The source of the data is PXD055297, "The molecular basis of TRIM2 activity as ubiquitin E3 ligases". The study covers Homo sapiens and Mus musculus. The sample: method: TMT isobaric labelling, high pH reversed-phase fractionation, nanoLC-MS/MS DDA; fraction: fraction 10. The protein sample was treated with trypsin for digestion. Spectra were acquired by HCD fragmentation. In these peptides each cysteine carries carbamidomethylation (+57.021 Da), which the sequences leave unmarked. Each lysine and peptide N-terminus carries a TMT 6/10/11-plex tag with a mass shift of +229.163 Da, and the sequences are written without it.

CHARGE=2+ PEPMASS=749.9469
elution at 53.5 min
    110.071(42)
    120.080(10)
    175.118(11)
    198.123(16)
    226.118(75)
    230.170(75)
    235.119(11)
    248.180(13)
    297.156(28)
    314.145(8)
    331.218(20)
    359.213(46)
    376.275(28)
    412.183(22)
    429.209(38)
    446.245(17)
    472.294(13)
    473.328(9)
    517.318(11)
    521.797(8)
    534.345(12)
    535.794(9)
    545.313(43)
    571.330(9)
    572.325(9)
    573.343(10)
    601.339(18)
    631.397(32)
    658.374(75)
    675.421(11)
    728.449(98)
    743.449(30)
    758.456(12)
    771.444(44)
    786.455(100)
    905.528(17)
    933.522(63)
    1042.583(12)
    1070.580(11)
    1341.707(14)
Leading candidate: ELEGLPPGTK
Est. probability: 0.99
Modifications: only the fixed ones
Chemical formula: C62[13C]8H117N13[15N]2O20
Explained intensity: 39%
Bonds covered: 7 of 9
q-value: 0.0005
Protein match: Zinc finger protein 280C (Znf280c, Q6P3Y5)
Location: 507-516
Protein's organism: Mus musculus
Precursor neutral mass: 1497.879 Da
Order not fixed by the main ion series: G4-L5, G8-T9
Explained peaks:
m/z 230.170: tag ion
m/z 331.218: a1
m/z 359.213: b1
m/z 376.275: y1
m/z 472.294: b2
m/z 517.318: y3-NH3
m/z 534.345: y3
m/z 573.343: a3
m/z 601.339: b3
m/z 631.397: y4
m/z 728.449: y5
m/z 743.449: a5
m/z 771.444: b5